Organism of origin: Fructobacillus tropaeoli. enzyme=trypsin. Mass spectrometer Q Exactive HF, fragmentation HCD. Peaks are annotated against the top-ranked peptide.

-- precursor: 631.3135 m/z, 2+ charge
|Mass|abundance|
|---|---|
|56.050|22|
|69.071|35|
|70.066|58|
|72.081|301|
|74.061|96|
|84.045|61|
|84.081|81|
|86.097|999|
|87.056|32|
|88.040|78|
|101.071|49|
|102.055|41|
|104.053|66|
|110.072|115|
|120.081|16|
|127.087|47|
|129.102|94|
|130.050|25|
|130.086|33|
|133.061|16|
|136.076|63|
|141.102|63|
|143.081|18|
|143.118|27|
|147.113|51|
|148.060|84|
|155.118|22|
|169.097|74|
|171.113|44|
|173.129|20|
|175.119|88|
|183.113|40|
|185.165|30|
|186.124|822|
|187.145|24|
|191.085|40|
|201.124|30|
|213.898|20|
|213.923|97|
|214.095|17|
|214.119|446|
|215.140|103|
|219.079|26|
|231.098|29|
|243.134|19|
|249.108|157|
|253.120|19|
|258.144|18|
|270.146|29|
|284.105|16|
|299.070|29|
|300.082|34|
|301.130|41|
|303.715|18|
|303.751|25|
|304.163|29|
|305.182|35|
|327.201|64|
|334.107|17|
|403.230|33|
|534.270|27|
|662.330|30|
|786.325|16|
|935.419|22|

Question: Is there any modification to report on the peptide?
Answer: No reportable modification.

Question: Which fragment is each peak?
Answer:
72.081	V immonium
84.045	E-H2O immonium
86.097	L/I immonium
87.056	a1
101.071	Q immonium
102.055	E immonium
104.053	M immonium
143.118	IG-CO internal
171.113	IG internal
175.119	y1
186.124	a2
214.119	b2
258.144	IGS internal
304.163	y2
327.201	b3
403.230	y3
534.270	y4
662.330	y5
935.419	y8

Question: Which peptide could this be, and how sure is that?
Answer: NVIGSEQMVER (near certain)

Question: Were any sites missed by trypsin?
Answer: No, none.

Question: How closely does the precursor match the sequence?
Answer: The calculated m/z equals 631.3139; accordingly, the error equals -0.6 ppm.

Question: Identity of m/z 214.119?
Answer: You are looking at b2 at m/z 214.119, which corresponds to the first 2 residues (NV), charge 1+.